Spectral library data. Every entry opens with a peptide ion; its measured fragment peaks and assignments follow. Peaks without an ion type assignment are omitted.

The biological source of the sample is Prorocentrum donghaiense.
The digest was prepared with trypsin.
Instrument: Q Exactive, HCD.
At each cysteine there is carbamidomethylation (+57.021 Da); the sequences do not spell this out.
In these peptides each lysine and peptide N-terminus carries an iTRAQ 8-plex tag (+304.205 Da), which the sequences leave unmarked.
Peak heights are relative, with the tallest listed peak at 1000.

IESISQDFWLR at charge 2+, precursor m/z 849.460
101.071: 173 "imm. Q"
102.055: 204 "imm. E"
158.092: 155 "y1-NH3+"
159.091: 384 "imm. W"
175.119: 1000 "y1+"
216.098: 157 "int. SQ"
331.124: 153 "int. SQD"
390.299: 232 "a1+"
418.293: 736 "b1+"
547.333: 185 "b2+"
621.347: 932 "y4+"
951.463: 254 "y7+"
1077.562: 206 "b7+"
1151.591: 365 "y9+"
1280.631: 468 "y10+"
1393.712: 833 "b9-NH3+"
Probability: 0.99

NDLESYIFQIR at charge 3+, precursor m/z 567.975
101.071: 55 "imm. Q"
102.055: 181 "imm. E"
136.076: 740 "imm. Y"
158.092: 105 "y1-NH3+"
175.119: 284 "y1+"
223.107: 166 "int. SY-CO"
251.102: 76 "int. SY"
271.176: 89 "y2-NH3+"
276.134: 109 "int. FQ"
288.203: 78 "y2+"
389.218: 50 "int. IFQ"
416.261: 119 "y3+"
419.252: 180 "b1+"
517.256: 46 "b2-NH3+"
534.279: 1000 "b2+"
563.330: 455 "y4+"
647.364: 204 "b3+"
676.413: 294 "y5+"
776.404: 118 "b4+"
839.476: 100 "y6+"
845.426: 126 "b5-H2O+"
863.433: 81 "b5+"
926.509: 202 "y7+"
1055.553: 79 "y8+"
Probability: 0.99